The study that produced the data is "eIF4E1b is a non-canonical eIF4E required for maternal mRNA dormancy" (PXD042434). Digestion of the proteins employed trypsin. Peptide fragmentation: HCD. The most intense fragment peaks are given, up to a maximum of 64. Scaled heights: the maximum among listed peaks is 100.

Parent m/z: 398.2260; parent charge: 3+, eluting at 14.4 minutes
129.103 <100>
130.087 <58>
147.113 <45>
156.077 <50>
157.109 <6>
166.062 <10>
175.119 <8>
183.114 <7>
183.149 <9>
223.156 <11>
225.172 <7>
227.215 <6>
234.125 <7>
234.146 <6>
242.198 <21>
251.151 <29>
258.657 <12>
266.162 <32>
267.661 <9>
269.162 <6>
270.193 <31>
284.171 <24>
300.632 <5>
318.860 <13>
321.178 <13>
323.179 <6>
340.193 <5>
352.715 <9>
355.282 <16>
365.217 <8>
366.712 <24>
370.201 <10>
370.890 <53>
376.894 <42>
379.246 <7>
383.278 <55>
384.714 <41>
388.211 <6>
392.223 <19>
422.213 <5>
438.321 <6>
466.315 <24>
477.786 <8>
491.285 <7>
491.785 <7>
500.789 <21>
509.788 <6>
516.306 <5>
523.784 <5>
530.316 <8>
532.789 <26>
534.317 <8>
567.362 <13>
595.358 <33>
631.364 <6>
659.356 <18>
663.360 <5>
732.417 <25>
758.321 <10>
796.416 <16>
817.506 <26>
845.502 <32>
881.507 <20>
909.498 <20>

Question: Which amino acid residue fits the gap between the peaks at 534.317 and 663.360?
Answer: Subtraction gives 129.043, which matches the residue mass of glutamate (E) (129.043).

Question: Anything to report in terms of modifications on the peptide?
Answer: Yes, it bears oxidation on M4.

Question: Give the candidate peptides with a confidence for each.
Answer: RILM(+15.99)EHIHK - 0.99

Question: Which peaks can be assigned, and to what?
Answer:
129.103: y1-H2O
130.087: y1-NH3
383.278: b3
147.113: y1
376.894: precursor-CH4SO+++
595.358: b5-CH4SO
845.502: b7-CH4SO
266.162: y2-H2O
270.193: b2
732.417: b6-CH4SO
466.315: b4-CH4SO
284.171: y2
242.198: a2
909.498: b7
881.507: a7
392.223: precursor-H2O+++
659.356: b5
355.282: a3
796.416: b6
321.178: b5-H2O++
267.661: y4++
530.316: b4
534.317: y4
379.246: y3-H2O
323.179: y5-H2O++
631.364: a5
388.211: int(HIH)
516.306: y4-H2O
523.784: b8++
663.360: y5

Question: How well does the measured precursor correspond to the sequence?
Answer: From the calculated m/z, 398.2255, an error of +1.3 ppm follows.

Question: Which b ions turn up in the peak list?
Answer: b2, b3, b4, b5, b6, b7 and b8.

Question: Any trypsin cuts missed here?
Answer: Yes: after R1 (1 in all).

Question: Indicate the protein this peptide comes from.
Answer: Large ribosomal subunit protein eL19 (rpl19, Q6P5L3), residues 136 to 144.